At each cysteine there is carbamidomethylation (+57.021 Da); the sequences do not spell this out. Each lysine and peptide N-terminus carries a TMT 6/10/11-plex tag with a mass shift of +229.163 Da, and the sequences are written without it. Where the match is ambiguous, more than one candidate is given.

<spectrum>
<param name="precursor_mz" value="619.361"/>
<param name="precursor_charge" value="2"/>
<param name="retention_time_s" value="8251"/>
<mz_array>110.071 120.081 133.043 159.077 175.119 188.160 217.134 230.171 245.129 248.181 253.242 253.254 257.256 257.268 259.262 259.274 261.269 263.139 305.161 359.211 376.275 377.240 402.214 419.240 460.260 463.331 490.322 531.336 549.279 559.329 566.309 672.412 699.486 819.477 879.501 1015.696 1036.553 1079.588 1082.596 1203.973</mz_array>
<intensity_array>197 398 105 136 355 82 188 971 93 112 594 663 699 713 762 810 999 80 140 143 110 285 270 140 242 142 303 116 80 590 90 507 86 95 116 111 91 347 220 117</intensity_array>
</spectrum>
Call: ETVIFPFR
Assignment confidence: 99%
Also possible: none close
Modifications: only the fixed ones; Chemical formula: C57[13C]4H93N12[15N]O14; Theoretical neutral mass: 1236.7069 Da; Explained intensity: 35%; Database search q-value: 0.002; Residues the ladder does not order: P6-F7
Peak assignments: y_1 (175.119); y_3 (419.240); y_4 (566.309); y_7 (879.501); b_1 (359.211); b_2 (460.260); b_3 (559.329); b_4 (672.412); b_5 (819.477); y_2-NH3 (305.161); y_3-NH3 (402.214); y_4-NH3 (549.279); a_3 (531.336); imm. F (120.081); whole tag (230.171)

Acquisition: Sample: Mytilus galloprovincialis. Sample details: material: oocytes; multiplexed conditions: seawater control, DMSO 1.5 M, ethylene glycol 1.5 M, each cryoprotectant with flash freezing or monitored slow freezing; fraction: 6. Cleavage enzyme: trypsin. The instrument used was LTQ Orbitrap Elite.